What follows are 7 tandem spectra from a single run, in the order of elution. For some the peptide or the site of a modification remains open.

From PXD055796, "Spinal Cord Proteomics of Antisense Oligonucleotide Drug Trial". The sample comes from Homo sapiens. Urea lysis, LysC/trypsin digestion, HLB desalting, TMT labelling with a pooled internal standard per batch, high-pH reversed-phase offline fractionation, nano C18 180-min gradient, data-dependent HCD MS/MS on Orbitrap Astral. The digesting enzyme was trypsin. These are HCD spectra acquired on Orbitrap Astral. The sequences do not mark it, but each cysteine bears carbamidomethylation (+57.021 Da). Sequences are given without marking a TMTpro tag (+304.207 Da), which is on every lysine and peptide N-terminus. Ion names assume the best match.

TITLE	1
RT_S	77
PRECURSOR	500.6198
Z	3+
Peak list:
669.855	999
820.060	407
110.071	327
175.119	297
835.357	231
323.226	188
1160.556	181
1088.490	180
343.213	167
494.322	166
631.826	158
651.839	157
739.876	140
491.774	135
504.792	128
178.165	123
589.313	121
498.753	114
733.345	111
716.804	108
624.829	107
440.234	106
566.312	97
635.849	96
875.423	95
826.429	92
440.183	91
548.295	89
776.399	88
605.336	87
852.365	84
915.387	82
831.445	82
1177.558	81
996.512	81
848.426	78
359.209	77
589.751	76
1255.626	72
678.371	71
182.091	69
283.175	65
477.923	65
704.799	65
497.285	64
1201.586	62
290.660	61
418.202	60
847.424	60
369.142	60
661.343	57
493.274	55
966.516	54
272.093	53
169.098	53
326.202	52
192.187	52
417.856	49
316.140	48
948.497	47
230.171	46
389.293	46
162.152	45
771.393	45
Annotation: no assignments
Potential peptides: no confident match
Precursor neutral mass: 1498.838 Da

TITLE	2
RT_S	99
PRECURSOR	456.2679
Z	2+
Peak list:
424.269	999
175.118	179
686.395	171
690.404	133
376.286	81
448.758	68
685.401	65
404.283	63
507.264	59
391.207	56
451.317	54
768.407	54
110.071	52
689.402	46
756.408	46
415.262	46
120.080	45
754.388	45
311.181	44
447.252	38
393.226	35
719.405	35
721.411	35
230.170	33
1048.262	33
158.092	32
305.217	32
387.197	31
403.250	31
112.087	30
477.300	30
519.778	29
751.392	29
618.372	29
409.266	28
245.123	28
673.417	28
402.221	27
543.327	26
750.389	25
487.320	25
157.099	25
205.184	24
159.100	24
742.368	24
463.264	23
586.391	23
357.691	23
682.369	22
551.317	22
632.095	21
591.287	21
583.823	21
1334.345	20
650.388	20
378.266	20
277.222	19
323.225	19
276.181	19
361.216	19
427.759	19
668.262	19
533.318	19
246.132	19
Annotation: no assignments
Potential peptides: unassigned
Precursor neutral mass: 910.521 Da

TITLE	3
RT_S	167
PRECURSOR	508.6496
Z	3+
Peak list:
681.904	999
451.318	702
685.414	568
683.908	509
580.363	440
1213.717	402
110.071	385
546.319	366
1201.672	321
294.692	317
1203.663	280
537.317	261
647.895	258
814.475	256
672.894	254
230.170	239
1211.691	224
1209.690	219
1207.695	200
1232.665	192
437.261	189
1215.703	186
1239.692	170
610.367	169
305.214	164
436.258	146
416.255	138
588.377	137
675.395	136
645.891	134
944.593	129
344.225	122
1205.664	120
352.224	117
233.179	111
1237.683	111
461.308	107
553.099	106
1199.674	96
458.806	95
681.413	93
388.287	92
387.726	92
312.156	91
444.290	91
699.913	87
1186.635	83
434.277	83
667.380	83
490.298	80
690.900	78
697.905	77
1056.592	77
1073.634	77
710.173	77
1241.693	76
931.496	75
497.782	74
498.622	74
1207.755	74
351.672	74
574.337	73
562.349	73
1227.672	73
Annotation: 451.32 = y1 | 580.36 = y2 | 461.31 = b1 | 352.22 = b3 2+ | 416.26 = b4 2+ | 944.59 = b5 | 1073.63 = b6 | 537.32 = b6 2+ | 562.35 = y2-H2O | 814.48 = b4-NH3 | 1056.59 = b6-NH3 | 305.21 = intact tag
Potential peptides:
#1 RLEQLEK, probability 70%
#2 anything else, probability 30%
Precursor neutral mass: 1522.927 Da

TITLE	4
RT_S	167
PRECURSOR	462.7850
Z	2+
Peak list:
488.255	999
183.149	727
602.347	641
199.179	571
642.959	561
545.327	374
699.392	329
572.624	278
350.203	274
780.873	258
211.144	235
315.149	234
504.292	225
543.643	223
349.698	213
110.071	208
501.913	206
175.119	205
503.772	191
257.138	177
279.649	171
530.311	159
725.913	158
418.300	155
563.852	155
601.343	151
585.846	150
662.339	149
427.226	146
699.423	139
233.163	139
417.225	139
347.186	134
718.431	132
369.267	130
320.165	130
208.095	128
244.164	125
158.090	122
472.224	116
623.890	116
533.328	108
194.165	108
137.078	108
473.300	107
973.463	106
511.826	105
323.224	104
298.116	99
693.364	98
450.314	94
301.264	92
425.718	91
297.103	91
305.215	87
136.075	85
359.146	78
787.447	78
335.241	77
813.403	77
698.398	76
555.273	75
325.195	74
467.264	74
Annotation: no assignments
Potential peptides: unknown
Precursor neutral mass: 923.555 Da

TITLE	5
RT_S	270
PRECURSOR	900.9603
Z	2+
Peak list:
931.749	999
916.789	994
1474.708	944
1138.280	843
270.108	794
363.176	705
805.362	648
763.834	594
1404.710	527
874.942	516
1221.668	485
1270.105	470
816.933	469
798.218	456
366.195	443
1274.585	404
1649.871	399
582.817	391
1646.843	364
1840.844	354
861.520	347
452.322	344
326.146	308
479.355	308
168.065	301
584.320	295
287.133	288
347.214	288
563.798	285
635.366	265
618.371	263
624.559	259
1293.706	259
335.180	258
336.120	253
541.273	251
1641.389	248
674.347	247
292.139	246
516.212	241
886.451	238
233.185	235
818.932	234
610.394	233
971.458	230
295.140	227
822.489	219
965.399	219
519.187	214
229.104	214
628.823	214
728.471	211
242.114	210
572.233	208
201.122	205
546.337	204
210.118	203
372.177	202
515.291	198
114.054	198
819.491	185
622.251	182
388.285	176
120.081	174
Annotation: no assignments
Potential peptides: none found
Precursor neutral mass: 1799.906 Da

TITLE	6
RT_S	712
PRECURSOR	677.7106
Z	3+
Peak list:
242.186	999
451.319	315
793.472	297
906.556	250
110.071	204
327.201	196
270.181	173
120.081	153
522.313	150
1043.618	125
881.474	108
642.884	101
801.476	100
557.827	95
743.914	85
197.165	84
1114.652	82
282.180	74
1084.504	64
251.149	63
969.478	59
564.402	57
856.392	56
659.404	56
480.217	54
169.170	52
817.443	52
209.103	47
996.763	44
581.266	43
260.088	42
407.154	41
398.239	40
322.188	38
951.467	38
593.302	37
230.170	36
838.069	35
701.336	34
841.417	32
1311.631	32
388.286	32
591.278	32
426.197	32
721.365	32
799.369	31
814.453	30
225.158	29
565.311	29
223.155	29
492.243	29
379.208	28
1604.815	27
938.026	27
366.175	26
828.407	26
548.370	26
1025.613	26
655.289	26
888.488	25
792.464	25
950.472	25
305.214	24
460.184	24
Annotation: no assignments
Potential peptides: not identified
Precursor neutral mass: 2030.110 Da

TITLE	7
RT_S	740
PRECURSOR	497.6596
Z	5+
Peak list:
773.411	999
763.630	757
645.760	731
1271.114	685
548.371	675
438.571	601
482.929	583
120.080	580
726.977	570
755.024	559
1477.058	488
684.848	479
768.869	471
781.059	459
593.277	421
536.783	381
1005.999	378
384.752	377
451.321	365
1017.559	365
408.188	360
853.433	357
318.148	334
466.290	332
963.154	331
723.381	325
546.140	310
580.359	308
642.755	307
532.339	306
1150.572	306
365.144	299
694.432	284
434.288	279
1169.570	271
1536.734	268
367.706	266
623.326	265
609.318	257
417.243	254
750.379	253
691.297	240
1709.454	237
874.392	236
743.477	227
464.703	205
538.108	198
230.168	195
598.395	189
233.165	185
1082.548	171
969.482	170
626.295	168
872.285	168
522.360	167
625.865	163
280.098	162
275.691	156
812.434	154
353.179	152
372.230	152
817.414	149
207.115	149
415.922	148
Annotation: no assignments
Potential peptides: unassigned
Precursor neutral mass: 2483.262 Da